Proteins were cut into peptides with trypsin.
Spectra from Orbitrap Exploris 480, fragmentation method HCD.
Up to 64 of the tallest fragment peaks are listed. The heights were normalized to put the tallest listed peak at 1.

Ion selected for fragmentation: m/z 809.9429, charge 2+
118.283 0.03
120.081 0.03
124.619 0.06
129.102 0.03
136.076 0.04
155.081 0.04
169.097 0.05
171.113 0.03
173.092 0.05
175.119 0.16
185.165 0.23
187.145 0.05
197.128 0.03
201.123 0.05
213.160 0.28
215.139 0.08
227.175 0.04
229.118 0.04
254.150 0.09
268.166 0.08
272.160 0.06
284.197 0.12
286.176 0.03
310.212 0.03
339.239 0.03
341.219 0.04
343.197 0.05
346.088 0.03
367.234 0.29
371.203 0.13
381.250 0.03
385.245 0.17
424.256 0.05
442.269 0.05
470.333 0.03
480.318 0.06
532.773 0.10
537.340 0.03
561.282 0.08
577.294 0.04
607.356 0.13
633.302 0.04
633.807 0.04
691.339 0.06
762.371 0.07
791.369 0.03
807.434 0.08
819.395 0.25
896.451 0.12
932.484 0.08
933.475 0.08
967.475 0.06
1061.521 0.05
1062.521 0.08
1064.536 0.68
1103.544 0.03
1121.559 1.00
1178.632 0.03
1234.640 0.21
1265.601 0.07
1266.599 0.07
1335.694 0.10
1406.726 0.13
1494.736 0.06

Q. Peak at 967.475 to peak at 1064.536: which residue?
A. The distance between the peaks is 97.061, which fits the residue mass of proline (P), 97.053.

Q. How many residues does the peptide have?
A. It has 16 residues.

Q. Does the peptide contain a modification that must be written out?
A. None.

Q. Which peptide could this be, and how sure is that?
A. IVATLGPASSDFATIR (very high, 99%)

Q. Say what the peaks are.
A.
175.119: y1
607.356: y5
896.451: y8
967.475: y9
1064.536: y10
532.773: y10 2+
1121.559: y11
561.282: y11 2+
1234.640: y12
1335.694: y13
1406.726: y14
213.160: b2
284.197: b3
385.245: b4
1103.544: y11-H2O
367.234: b4-H2O
480.318: b5-H2O
537.340: b6-H2O
185.165: a2
155.081: int GP
169.097: int PA
171.113: int VA
173.092: int AT
187.145: int TL-CO
197.128: int TL-H2O
215.139: int TL
254.150: int VAT-H2O
268.166: int LGP
272.160: int VAT
286.176: int ATL
343.197: int ATLG
120.081: imm(F)

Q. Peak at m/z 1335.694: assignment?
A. m/z 1335.694 is assigned as y13, that is, the last 13 residues (TLGPASSDFATIR), charge 1+.